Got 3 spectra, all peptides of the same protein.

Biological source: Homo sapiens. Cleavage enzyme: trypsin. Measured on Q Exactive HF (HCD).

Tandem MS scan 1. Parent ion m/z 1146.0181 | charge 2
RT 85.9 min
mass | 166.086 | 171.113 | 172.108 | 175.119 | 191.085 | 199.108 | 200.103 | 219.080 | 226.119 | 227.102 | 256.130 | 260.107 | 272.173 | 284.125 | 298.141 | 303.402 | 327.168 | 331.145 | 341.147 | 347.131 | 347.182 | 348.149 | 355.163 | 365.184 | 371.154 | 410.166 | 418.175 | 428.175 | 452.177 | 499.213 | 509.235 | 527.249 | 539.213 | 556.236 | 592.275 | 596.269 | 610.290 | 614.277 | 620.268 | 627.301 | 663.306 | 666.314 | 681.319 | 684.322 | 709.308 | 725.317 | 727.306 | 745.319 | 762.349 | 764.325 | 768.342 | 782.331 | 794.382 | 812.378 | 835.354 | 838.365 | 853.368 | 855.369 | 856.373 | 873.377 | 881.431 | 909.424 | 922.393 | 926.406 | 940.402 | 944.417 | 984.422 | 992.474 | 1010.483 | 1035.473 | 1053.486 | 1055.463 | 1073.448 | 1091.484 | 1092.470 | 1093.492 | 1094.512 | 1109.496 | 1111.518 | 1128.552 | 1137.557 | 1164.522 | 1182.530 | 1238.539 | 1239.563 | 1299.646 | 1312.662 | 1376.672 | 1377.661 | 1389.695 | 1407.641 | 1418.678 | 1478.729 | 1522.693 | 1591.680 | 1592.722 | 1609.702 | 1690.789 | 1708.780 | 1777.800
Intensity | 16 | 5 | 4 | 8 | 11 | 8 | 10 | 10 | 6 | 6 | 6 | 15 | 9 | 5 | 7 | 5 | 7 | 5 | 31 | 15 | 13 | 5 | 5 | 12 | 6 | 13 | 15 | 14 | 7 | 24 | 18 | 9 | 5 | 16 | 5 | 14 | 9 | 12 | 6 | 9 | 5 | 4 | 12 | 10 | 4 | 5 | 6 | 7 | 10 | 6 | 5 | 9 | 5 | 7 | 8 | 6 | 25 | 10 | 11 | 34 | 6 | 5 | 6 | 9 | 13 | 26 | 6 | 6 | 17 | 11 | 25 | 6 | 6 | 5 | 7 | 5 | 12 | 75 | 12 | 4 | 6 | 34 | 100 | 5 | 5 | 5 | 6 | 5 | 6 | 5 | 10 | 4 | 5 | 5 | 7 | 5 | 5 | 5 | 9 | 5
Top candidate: GDPTGAGPEASLEPGADSVSMQAF
P(correct): 99%
Annotation:
166.086: y1
365.184: y3
1109.496: y11
1238.539: y12
371.154: b4
428.175: b5
499.213: b6
556.236: b7
782.331: b9
853.368: b10
940.402: b11
1053.486: b12
1182.530: b13
1407.641: b16
1609.702: b18
1708.780: b19
1091.484: y11-H2O
1092.470: y11-NH3
410.166: b5-H2O
764.325: b9-H2O
835.354: b10-H2O
922.393: b11-H2O
1035.473: b12-H2O
1164.522: b13-H2O
1591.680: b18-H2O
1777.800: b20-H2O
171.113: int. PT-CO
172.108: int. QA-CO
191.085: int. SM-CO
199.108: int. PT
200.103: int. QA
219.080: int. SM
226.119: int. AGP
227.102: int. PE
256.130: int. PTG
260.107: int. MQ
284.125: int. GPE
298.141: int. PEA
327.168: int. PTGA
331.145: int. MQA
341.147: int. PGAD
355.163: int. AGPE
418.175: int. SMQA
527.249: int. PGADSV
627.301: int. PEASLE

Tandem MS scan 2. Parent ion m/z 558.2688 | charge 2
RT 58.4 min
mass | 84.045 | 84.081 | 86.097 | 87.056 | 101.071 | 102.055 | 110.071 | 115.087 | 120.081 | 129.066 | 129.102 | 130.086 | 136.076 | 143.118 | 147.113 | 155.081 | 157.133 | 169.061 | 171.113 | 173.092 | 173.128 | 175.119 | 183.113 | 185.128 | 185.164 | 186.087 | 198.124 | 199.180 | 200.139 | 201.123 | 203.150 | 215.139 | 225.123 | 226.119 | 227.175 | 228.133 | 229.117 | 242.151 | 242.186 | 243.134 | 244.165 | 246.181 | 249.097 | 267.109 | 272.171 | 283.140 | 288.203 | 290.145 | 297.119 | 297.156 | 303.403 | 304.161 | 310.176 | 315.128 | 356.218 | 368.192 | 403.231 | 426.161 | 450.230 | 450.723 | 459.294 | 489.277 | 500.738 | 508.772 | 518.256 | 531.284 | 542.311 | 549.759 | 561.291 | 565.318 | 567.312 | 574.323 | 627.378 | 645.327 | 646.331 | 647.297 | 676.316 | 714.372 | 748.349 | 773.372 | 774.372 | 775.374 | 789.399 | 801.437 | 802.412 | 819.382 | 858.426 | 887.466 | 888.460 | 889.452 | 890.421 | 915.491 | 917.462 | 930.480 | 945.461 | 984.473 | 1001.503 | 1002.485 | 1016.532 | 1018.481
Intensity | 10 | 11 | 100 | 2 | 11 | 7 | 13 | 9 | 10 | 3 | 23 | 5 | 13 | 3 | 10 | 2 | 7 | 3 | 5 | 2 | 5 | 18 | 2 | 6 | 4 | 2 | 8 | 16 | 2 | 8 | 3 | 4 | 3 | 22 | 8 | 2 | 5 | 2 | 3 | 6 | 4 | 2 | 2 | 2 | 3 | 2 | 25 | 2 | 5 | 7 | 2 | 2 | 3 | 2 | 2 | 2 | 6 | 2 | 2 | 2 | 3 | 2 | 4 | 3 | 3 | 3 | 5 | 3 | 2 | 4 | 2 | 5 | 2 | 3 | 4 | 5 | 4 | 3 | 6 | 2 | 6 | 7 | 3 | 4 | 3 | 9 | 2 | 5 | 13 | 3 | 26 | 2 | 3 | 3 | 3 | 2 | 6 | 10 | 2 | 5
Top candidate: PQAATEDDIR
P(correct): 99%
Annotation:
175.119: y1
288.203: y2
403.231: y3
518.256: y4
647.297: y5
748.349: y6
819.382: y7
890.421: y8
1018.481: y9
226.119: b2
297.156: b3
368.192: b4
500.738: y9-H2O++
198.124: a2
549.759: p-NH3++
84.045: E-H2O immonium
86.097: L/I immonium
101.071: Q immonium
102.055: E immonium

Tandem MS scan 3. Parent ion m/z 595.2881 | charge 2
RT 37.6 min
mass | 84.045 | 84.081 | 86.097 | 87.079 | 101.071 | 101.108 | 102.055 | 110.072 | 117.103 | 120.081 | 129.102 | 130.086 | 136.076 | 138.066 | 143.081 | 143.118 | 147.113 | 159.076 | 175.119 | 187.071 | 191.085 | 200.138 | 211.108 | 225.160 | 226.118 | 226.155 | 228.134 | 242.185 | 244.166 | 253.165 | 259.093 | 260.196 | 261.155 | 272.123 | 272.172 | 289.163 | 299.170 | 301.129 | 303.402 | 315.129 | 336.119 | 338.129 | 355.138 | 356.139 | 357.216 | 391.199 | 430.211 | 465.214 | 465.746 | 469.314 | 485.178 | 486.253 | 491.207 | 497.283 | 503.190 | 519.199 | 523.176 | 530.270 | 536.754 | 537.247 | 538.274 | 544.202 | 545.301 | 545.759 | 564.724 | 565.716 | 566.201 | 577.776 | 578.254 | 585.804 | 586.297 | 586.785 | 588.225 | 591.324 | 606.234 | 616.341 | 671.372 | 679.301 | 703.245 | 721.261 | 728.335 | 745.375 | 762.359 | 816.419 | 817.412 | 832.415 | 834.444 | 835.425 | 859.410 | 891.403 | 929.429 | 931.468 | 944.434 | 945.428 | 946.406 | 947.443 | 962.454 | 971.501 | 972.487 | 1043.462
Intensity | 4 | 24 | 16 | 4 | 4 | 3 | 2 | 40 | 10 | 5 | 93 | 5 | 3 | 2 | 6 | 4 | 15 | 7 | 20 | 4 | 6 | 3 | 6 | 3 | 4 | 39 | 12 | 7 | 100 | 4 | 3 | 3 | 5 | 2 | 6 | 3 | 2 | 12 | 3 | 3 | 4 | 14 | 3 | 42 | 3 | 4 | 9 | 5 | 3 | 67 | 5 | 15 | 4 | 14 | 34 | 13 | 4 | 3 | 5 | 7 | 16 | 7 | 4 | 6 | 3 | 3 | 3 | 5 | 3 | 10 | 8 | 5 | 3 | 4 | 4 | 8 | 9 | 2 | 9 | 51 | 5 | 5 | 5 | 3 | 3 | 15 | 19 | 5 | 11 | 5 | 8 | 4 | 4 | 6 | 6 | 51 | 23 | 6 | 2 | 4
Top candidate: SMHYSDPKPK
P(correct): 99%
Annotation:
147.113: y1
244.166: y2
469.314: y4
671.372: y6
834.444: y7
971.501: y8
486.253: y8++
356.139: b3
519.199: b4
606.234: b5
721.261: b6
946.406: b8
1043.462: b9
129.102: y1-H2O
130.086: y1-NH3
226.155: y2-H2O
816.419: y7-H2O
817.412: y7-NH3
338.129: b3-H2O
588.225: b5-H2O
703.245: b6-H2O
191.085: a2
491.207: a4
503.190: int. HYSD
84.081: K-NH3 immonium
101.108: K immonium
110.072: H immonium
136.076: Y immonium

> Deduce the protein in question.
RNA-binding protein 10 (RBM10, P98175).

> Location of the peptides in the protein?
PQAATEDDIR (137-146), SMHYSDPKPK (203-212), GDPTGAGPEASLEPGADSVSMQAF (473-496).

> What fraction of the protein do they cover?
Coverage by residue: 44 of 930 (5%).